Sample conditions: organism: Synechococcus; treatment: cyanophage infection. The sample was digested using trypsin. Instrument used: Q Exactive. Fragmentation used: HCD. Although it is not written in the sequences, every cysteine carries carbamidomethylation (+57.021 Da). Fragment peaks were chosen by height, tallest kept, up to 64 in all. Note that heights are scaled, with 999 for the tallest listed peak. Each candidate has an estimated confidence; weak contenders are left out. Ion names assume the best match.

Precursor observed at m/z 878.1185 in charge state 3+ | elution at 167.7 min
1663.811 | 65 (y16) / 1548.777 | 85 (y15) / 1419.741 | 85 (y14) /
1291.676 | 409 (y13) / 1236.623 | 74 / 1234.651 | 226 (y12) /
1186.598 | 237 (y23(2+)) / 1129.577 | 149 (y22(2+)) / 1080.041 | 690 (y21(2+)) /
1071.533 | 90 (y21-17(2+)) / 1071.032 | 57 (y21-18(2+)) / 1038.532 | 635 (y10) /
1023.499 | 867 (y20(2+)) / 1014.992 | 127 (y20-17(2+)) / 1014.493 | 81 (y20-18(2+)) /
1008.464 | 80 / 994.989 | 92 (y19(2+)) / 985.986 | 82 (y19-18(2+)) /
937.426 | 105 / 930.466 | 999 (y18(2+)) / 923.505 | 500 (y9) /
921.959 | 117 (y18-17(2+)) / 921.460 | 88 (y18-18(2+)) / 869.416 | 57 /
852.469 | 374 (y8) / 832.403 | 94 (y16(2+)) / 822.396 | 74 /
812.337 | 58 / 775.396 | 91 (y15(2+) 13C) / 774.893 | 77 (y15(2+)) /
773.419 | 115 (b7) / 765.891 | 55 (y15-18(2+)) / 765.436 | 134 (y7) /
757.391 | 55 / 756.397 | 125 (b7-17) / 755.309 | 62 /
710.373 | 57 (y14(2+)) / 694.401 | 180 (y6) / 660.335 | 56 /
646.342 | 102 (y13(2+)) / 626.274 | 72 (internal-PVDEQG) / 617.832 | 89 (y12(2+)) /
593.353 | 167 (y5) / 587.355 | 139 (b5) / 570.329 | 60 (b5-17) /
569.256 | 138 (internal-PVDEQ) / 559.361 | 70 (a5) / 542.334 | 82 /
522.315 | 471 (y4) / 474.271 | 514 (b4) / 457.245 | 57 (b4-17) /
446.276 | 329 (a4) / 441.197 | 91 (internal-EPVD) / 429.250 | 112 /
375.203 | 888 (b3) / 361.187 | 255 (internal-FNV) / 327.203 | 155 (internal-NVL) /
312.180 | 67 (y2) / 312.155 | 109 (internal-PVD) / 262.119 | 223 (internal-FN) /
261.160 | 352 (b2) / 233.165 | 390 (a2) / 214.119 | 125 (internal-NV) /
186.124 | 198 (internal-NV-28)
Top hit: IFNVLGEPVDEQGPVN[+0.9840]ASATAPIHR
Match probability: 99%
Also possible: nothing close
Formula: C116H182N32O38; Cleavages seen: 19 of 24; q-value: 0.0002; Stretches of unproven order: I1-F2, P8-V9, P14-V15, P22-I23, H24-R25